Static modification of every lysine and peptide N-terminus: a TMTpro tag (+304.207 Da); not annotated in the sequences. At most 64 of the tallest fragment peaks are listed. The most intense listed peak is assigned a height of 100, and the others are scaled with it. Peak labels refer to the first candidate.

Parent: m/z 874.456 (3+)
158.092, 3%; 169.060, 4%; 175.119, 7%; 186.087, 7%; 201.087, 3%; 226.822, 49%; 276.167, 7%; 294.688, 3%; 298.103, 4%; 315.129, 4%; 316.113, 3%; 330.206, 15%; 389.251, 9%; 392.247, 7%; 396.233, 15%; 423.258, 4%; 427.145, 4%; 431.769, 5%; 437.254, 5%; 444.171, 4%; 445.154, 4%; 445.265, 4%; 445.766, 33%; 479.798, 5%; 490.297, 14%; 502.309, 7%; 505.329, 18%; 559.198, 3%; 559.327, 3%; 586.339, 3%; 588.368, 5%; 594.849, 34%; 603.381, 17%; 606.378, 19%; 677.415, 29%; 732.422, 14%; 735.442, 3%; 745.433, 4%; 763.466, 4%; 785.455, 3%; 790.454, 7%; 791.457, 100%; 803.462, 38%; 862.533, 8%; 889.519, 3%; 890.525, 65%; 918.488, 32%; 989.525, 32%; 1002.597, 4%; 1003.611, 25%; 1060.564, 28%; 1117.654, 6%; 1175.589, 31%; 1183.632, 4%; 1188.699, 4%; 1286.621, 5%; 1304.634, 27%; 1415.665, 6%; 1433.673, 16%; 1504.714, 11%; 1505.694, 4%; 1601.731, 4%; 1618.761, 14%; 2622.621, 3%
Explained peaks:
| m/z | ion |
|---|---|
| 175.119 | y1 |
| 276.167 | y2 |
| 389.251 | y3 |
| 490.297 | y4 |
| 603.381 | y5 |
| 732.422 | y6 |
| 803.462 | y7 |
| 918.488 | y8 |
| 989.525 | y9 |
| 1060.564 | y10 |
| 1175.589 | y11 |
| 1304.634 | y12 |
| 1433.673 | y13 |
| 1504.714 | y14 |
| 1618.761 | y15 |
| 392.247 | b1 |
| 505.329 | b2 |
| 606.378 | b3 |
| 677.415 | b4 |
| 791.457 | b5 |
| 890.525 | b6 |
| 1003.611 | b7 |
| 1117.654 | b8 |
| 1188.699 | b9 |
| 158.092 | y1-NH3 |
| 785.455 | y7-H2O |
| 1286.621 | y12-H2O |
| 1415.665 | y13-H2O |
| 1601.731 | y15-NH3 |
| 588.368 | b3-H2O |
| 763.466 | a5 |
| 862.533 | a6 |
| 186.087 | int AN |
| 201.087 | int AE |
| 298.103 | int EDA-H2O |
| 315.129 | int NAE |
| 316.113 | int EDA |
| 444.171 | int NAEE |
| 445.154 | int AEED |
Proposed peptide: SITANVINAEEDAADAELTLTR
Probability correct: 0.99
Formula: C104[13C]7H186N28[15N]2O42; Theoretical neutral mass: 2620.3516 Da; Backbone bonds with an ion: 21 of 21; From protein: Uncharacterized protein (Bd1797, Q6MM47); Species: Bdellovibrio bacteriovorus; Precursor neutral mass: 2620.346 Da; Order not shown by the fragments: none

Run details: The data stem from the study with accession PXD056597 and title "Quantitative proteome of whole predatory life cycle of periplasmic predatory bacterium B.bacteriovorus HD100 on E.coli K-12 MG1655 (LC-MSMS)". The sample was sourced from Bdellovibrio bacteriovorus HD100. Conditions of this sample: strain: HD100 and K-12 MG1655; material: cell pellet; genotype: wild type; medium: Ca/HEPES buffer. Cleaved with trypsin. Source instrument: Orbitrap Fusion Lumos.